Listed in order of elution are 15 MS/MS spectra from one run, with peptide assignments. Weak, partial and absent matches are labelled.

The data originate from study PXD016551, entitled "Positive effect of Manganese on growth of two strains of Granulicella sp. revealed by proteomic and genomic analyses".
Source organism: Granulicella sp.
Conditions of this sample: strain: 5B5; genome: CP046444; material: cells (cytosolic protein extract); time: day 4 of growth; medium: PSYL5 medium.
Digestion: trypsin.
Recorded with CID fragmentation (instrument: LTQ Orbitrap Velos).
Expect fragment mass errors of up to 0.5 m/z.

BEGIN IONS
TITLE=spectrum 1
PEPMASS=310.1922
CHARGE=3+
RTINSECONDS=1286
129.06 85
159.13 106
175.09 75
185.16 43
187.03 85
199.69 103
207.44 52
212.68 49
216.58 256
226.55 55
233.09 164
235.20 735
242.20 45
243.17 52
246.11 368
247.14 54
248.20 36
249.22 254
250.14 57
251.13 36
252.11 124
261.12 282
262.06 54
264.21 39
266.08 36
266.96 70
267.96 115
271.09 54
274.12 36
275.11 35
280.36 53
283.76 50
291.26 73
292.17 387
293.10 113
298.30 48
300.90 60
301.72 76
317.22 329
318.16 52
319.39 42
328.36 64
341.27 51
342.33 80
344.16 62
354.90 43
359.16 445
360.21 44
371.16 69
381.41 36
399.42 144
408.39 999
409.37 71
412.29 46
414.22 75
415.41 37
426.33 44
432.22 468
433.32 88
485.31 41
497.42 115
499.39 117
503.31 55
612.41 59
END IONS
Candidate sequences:
1. VK(me)ALADAAR, likely, 80%
Peaks accounted for:
432.22: y4
246.11: y2
317.22: y3
216.58: y4^2
249.22: b5^2
252.11: y5^2
497.42: b5
159.13: y3^2
433.32: y4 M+1
342.33: b7^2
175.09: y1
344.16: y7^2
612.41: b6
503.31: y5
242.20: b2
426.33: b4

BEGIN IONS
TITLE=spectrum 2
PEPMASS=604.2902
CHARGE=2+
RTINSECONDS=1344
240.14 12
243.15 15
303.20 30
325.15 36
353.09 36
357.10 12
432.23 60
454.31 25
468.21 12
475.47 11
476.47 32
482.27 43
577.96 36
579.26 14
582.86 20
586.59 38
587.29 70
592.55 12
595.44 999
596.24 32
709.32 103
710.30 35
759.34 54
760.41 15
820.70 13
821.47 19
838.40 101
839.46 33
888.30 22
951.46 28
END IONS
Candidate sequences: no confident match

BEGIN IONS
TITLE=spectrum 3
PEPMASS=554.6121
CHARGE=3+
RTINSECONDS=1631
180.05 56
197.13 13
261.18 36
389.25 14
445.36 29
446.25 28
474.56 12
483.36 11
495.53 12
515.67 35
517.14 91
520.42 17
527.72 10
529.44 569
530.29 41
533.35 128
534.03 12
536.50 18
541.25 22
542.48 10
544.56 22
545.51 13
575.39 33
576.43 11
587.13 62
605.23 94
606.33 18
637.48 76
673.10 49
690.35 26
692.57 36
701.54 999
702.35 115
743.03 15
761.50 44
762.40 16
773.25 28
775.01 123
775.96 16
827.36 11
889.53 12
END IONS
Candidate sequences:
1. LM(ox)GATN(deam)PANAEEGTIR, probable, 90%
Peaks accounted for:
701.54: y14^2
529.44: y10^2
775.01: y15^2
605.23: b6
673.10: y13^2
261.18: b2
575.39: y5
445.36: y8^2
773.25: b8
544.56: b11^2
606.33: b6 M+1
576.43: y5 M+1

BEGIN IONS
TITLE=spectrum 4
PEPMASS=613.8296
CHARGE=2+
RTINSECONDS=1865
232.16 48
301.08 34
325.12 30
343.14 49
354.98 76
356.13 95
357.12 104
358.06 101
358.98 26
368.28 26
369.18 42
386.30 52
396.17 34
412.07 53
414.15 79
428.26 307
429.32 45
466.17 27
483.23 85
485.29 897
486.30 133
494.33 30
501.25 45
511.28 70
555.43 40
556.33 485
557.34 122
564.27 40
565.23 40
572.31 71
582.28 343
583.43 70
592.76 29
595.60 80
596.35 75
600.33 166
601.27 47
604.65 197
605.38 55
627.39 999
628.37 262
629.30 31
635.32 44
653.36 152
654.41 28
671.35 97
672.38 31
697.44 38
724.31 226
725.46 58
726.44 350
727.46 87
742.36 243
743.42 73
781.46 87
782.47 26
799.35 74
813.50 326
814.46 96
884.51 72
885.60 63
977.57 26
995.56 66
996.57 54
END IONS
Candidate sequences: unidentified

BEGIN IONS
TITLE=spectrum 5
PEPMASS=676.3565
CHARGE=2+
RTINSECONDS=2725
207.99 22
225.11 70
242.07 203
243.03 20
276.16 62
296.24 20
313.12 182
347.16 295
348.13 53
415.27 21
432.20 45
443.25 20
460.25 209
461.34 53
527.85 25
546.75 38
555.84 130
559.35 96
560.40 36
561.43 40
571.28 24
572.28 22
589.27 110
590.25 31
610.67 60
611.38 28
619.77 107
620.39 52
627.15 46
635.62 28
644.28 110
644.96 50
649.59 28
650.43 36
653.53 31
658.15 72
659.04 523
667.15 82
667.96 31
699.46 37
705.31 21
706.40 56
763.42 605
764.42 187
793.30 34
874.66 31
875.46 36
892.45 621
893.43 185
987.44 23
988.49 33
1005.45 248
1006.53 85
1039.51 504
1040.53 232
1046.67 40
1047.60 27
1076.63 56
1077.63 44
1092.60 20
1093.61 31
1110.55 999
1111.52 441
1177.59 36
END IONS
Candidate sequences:
1. LQAFEGM(ox)VIASR(me), likely, 80%
Peaks accounted for:
1110.55: y10
892.45: y8
763.42: y7
1039.51: y9
1111.52: y10 M+1
347.16: y3
1005.45: b9
1040.53: y9 M+1
460.25: b4 or y4
242.07: b2
764.42: y7 M+1
893.43: y8 M+1
313.12: b3
555.84: y10^2
589.27: b5
619.77: y11^2
559.35: y5
1006.53: b9 M+1
667.15: precursor-H2O^2
225.11: b2-NH3
276.16: y2
1076.63: b10
706.40: y6
432.20: a4
1077.63: b10 M+1
560.40: y5 M+1
793.30: b7
988.49: b9-NH3
1093.61: y10-NH3
590.25: b5 M+1
571.28: b5-H2O
987.44: b9-H2O
1092.60: y10-H2O
296.24: b3-NH3

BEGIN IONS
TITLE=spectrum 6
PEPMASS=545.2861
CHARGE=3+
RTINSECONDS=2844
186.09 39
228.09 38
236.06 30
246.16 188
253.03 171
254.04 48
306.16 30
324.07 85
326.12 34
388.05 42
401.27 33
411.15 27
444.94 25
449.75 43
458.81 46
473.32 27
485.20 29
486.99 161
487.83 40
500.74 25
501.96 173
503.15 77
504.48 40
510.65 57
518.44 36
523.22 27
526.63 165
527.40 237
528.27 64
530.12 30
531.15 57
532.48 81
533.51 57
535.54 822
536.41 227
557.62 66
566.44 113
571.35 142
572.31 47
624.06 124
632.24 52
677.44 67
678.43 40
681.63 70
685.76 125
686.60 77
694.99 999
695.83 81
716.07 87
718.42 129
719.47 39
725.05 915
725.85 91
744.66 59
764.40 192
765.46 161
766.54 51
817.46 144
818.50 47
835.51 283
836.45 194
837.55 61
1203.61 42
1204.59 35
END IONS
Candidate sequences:
1. GKSN(deam)DEGKVFPLDVK, confident, 98%
Peaks accounted for:
694.99: b13^2
725.05: y13^2
246.16: y2
501.96: y9^2
526.63: y14^3
817.46: y7 or b8
571.35: y5
718.42: y6
685.76: b13-H2O^2
624.06: y11^2
566.44: y10^2
716.07: y13-H2O^2
532.48: b10^2
632.24: b6
572.31: y5 M+1
458.81: b9^2
449.75: b9-H2O^2
186.09: b2
719.47: y6 M+1
485.20: b5-H2O
523.22: b10-H2O^2
473.32: y8^2

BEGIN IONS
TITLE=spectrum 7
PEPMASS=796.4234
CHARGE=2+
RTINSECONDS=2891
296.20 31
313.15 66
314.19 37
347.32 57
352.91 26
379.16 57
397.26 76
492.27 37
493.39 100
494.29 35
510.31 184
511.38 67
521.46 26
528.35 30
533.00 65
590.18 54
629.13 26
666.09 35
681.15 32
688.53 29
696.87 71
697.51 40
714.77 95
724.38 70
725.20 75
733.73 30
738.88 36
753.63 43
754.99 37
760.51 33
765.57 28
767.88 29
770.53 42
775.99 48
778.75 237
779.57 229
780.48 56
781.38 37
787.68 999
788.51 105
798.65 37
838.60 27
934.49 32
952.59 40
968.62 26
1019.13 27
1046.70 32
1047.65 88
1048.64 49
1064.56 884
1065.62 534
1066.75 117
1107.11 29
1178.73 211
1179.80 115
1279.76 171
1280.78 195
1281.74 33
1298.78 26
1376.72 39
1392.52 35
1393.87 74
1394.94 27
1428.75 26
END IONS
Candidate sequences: none found

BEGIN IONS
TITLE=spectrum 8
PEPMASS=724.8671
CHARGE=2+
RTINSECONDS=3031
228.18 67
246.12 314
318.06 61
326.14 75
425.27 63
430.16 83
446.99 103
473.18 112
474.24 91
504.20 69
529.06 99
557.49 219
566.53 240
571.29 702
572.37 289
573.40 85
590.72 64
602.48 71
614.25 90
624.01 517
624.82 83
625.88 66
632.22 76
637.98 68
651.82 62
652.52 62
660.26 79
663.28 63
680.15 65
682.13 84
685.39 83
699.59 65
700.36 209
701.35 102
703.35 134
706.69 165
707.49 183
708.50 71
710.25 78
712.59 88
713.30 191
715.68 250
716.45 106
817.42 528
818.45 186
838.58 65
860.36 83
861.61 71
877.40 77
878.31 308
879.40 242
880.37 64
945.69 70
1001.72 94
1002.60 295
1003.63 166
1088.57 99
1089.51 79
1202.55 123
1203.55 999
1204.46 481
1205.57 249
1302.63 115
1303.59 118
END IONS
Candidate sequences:
1. SN(deam)DEGKVFPLDVK, confident, 98%
Peaks accounted for:
1203.55: b11
571.29: y5
817.42: y7
624.01: y11^2
1204.46: b11 M+1
246.12: y2
878.31: b8
1002.60: y9
572.37: y5 M+1
715.68: precursor-H2O^2
566.53: y10^2
700.36: y6-H2O
713.30: b7-H2O
818.45: y7 M+1
1003.63: y9 M+1
1303.59: b12 M+1
1302.63: b12
473.18: y8^2
446.99: b4
1088.57: b10
474.24: y4
614.25: b6-H2O
430.16: b4-NH3
860.36: b8-H2O
1089.51: b10 M+1
632.22: b6
504.20: b5
228.18: y2-H2O
651.82: b12^2
318.06: b3

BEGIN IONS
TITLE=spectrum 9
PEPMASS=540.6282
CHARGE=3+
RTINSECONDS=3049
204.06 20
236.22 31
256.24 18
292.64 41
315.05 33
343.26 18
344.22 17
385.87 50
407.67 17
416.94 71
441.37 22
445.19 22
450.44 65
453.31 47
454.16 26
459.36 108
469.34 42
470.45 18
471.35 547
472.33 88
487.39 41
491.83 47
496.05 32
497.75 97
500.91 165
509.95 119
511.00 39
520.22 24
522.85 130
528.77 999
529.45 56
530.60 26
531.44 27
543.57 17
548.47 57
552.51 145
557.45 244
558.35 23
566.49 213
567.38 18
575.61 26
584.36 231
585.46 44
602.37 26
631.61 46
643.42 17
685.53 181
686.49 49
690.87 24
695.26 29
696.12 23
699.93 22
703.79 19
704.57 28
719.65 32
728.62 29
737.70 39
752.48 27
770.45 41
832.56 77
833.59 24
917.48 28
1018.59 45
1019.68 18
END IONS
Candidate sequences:
1. ETKKN(deam)GEFTIPGIGK, likely, 65%
2. ETKKN(deam)GEFTIPGLGK, unlikely, 30%
These differ only by I and L, which have the same mass.
Peaks accounted for (best match):
471.35: y5
584.36: y6 or b5-H2O
566.49: b10-H2O^2 or y6-H2O
685.53: y7
500.91: y10-H2O^2
509.95: y10^2 or b9-H2O^2
459.36: a4 or b8-H2O^2
497.75: y14^3
472.33: y5 M+1
832.56: y8
416.94: y8^2
453.31: y5-H2O
631.61: y12^2
1018.59: y10
469.34: b4-H2O
770.45: b7-H2O
487.39: b4
236.22: y5^2
917.48: b8-H2O
602.37: b5
833.59: y8 M+1
470.45: b4-H2O M+1
1019.68: y10 M+1

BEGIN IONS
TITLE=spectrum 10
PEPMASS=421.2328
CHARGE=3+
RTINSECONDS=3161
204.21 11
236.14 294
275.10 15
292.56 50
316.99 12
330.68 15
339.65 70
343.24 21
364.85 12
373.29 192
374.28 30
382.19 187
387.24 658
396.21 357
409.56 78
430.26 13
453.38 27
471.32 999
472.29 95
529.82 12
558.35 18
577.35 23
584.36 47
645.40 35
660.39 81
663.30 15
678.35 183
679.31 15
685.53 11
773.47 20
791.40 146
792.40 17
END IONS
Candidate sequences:
1. KN(deam)GEFTIPGIGK, likely, 65%
2. KN(deam)GEFTIPGLGK, unlikely, 30%
These differ only by I and L, which have the same mass.
Peaks accounted for (best match):
471.32: y5
387.24: b7-H2O^2
396.21: b7^2
236.14: y5^2
678.35: b6
791.40: b7
472.29: y5 M+1
660.39: b6-H2O
339.65: b6^2
584.36: y6
453.38: y5-H2O
577.35: b5
343.24: y7^2
773.47: b7-H2O
792.40: b7 M+1
679.31: b6 M+1
430.26: b4
204.21: y2

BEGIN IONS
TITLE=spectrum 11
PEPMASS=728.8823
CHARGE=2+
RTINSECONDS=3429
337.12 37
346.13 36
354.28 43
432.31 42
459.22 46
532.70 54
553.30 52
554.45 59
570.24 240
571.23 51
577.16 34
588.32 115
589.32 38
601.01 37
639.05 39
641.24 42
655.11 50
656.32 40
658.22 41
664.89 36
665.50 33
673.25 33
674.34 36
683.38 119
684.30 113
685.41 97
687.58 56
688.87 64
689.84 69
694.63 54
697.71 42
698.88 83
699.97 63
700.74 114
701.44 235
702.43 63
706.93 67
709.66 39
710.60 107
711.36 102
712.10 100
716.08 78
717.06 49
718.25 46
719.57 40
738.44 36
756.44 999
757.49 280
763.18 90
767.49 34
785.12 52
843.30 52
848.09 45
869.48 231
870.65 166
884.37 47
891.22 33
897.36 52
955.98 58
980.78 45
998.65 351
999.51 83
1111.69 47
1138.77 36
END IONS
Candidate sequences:
1. ESEIEIPVQIN(deam)GK, probable, 95%
Peaks accounted for:
756.44: y7
998.65: y9
757.49: y7 M+1
570.24: b5-H2O
701.44: b6
869.48: y8
870.65: y8 M+1
683.38: b6-H2O
588.32: b5
999.51: y9 M+1
702.43: b6 M+1
571.23: b5-H2O M+1
1111.69: y10
459.22: b4
432.31: y4
589.32: b5 M+1
1138.77: b10
346.13: b3
738.44: y7-H2O

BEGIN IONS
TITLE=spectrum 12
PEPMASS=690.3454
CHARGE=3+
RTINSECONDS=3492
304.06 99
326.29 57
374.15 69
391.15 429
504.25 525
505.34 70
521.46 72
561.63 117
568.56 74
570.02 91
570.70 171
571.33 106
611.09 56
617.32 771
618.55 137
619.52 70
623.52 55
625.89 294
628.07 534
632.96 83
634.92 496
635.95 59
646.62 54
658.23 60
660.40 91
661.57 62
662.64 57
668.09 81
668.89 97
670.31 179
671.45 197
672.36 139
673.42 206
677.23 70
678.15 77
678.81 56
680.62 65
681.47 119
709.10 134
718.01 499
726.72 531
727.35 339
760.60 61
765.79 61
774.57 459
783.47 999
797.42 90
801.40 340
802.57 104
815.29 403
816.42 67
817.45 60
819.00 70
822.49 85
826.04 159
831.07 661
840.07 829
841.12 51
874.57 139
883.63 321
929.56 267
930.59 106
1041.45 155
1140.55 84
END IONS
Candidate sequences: none found

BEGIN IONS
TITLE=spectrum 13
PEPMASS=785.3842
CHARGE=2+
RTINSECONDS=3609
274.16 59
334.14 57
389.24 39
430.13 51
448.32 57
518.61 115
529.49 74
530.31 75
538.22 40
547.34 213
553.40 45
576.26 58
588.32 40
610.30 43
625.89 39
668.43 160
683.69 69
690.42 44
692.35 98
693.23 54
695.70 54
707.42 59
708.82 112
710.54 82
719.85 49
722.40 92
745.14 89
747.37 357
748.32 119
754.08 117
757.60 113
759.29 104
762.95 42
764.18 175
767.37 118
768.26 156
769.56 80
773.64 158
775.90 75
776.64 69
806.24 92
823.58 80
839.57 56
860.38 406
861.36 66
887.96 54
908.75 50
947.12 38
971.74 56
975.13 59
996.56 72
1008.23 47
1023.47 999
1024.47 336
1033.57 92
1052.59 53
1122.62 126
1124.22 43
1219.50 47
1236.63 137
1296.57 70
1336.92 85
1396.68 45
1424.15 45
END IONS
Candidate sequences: no reliable match

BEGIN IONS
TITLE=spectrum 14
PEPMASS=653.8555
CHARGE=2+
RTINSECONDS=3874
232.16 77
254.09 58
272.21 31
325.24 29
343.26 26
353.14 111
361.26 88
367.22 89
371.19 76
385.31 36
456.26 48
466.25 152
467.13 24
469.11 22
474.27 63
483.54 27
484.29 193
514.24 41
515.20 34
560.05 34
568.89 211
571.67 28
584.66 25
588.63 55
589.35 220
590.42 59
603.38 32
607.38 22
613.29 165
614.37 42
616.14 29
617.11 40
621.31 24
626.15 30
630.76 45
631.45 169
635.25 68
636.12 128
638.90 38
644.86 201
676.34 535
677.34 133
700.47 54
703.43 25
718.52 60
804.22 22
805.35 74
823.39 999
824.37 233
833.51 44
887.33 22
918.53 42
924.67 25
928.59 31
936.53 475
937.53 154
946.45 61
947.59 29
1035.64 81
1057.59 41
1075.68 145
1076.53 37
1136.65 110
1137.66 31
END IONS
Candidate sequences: none found

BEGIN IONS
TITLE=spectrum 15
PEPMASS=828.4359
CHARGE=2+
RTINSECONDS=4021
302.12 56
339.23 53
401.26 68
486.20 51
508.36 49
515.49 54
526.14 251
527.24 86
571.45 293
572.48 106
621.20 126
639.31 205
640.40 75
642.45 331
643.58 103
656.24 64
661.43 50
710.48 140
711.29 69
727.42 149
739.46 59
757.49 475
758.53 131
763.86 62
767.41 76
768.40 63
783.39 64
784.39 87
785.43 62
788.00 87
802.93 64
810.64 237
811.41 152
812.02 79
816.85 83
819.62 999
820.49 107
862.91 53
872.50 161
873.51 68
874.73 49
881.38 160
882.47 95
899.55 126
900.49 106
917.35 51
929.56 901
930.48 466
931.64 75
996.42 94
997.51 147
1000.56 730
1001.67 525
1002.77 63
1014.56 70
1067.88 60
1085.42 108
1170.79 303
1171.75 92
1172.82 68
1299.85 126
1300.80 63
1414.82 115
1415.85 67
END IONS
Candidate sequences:
1. QLDEGLAGDN(deam)AGLLLR, confident, 99%
Peaks accounted for:
819.62: precursor-H2O^2
929.56: y9
1000.56: y10
1001.67: y10 M+1
757.49: y7
930.48: y9 M+1
642.45: y6
1170.79: y12
571.45: y5
526.14: b5-NH3
639.31: b6-NH3
872.50: y8
881.38: b9-H2O
727.42: b7
997.51: b10-NH3
710.48: b7-NH3
758.53: y7 M+1
1299.85: y13
899.55: b9
1414.82: y14
1085.42: b11
572.48: y5 M+1
643.58: y6 M+1
996.42: b10-H2O
1171.75: y12 M+1
784.39: b8
527.24: b5-NH3 M+1
767.41: b8-NH3
640.40: b6-NH3 M+1
1014.56: b10
711.29: b7-NH3 M+1
873.51: y8 M+1
401.26: y3
1415.85: y14 M+1
656.24: b6
1300.80: y13 M+1
739.46: y7-H2O
339.23: b3-H2O
486.20: b4